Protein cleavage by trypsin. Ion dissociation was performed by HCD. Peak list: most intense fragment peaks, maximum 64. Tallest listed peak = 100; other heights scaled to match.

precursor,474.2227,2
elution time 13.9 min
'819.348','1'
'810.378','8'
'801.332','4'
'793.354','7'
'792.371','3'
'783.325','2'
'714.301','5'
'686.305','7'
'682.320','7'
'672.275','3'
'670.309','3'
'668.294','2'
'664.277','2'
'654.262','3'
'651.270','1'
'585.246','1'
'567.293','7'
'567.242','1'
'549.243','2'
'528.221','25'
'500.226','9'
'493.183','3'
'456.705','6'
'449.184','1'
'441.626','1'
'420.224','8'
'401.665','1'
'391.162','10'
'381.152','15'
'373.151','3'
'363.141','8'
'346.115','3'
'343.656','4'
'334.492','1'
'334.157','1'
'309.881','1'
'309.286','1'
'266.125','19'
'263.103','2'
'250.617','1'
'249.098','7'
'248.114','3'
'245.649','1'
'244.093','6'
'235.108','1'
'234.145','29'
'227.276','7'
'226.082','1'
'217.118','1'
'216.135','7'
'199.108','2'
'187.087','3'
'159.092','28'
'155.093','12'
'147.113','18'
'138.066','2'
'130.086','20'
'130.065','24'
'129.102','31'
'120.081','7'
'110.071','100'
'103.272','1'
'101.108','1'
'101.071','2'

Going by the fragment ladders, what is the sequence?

Given a precursor m/z of 474.2227 and a charge of 2+, the neutral mass equals 946.431 Da.

With water plus a proton (19.018) as the starting point, the y ladder from the C-terminus reads:
y1 147.113: +128.095 = K
y2 234.145: +87.032 = S
y3 420.224: +186.079 = W
y4 567.293: +147.069 = F
y5 682.320: +115.027 = D
y6 810.378: +128.058 = Q
Going from the last y ion to the whole peptide (MH+): 137.06 = H

With a proton (1.007) as the starting point, the b ladder from the N-terminus reads:
b2 266.125: +265.118 = a gap consistent with H + Q
b3 381.152: +115.027 = D
b4 528.221: +147.069 = F
b5 714.301: +186.080 = W
b6 801.332: +87.031 = S
Beyond the last b ion, up to the whole peptide (MH+, less water): 128.10 = K

The sequence assigned to this spectrum is HQDFWSK, and its computed mass is 946.430 Da.

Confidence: secure
Annotation: 101.071 -> Imm-Q, 101.108 -> Imm-K, 110.071 -> Imm-H, 120.081 -> Imm-F, 129.102 -> y1-H2O, 130.086 -> y1-NH3, 147.113 -> y1, 159.092 -> Imm-W, 216.135 -> y2-H2O, 217.118 -> y2-NH3, 234.145 -> y2, 235.108 -> internal DF-CO, 244.093 -> internal QD, 248.114 -> b2-H2O, 249.098 -> b2-NH3, 263.103 -> internal DF, 266.125 -> b2, 334.157 -> internal FW, 363.141 -> b3-H2O, 381.152 -> b3, 391.162 -> internal QDF, 420.224 -> y3, 449.184 -> internal DFW, 500.226 -> a4, 528.221 -> b4, 567.293 -> y4, 682.320 -> y5, 686.305 -> a5, 714.301 -> b5, 783.325 -> b6-H2O, 792.371 -> y6-H2O, 793.354 -> y6-NH3, 801.332 -> b6, 810.378 -> y6